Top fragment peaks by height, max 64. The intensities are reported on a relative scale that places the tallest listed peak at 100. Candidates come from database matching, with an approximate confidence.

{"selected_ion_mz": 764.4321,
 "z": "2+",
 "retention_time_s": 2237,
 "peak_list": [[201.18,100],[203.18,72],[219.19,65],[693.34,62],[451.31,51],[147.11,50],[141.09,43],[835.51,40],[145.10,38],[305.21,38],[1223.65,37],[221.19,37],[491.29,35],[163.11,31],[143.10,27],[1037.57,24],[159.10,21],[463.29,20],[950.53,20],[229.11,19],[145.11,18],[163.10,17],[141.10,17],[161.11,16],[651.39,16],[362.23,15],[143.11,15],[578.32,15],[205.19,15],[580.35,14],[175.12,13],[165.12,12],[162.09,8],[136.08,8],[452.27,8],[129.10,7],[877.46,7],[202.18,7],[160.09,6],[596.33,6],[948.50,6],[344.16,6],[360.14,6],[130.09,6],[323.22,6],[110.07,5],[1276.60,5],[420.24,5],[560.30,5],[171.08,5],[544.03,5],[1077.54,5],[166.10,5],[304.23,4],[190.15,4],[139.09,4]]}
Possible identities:
#1 [iTRAQ8plex]-WSDALAEK[iTRAQ8plex] | secure, 99%
Modifications: an iTRAQ 8-plex tag on the N-terminus and an iTRAQ 8-plex tag on K8; Elemental formula: C55[13C]14H110N16[15N]2O20; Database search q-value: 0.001; Species: Trichinella pseudospiralis; Neutral mass: 1526.850 Da; Order not fixed by the main ion series: A4-L5
Assigned peaks: b3 693.34, y1 451.31, y5 835.51, b1 491.29, y7 1037.57, a1 463.29, y6 950.53, y3 651.39, b2 578.32, y2 580.35, b5 877.46, b6 948.50, b2-H2O 560.30, b7 1077.54

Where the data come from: The sample is from Trichinella pseudospiralis. Protein cleavage by trypsin. The mass spectrometer used for acquisition was Q Exactive.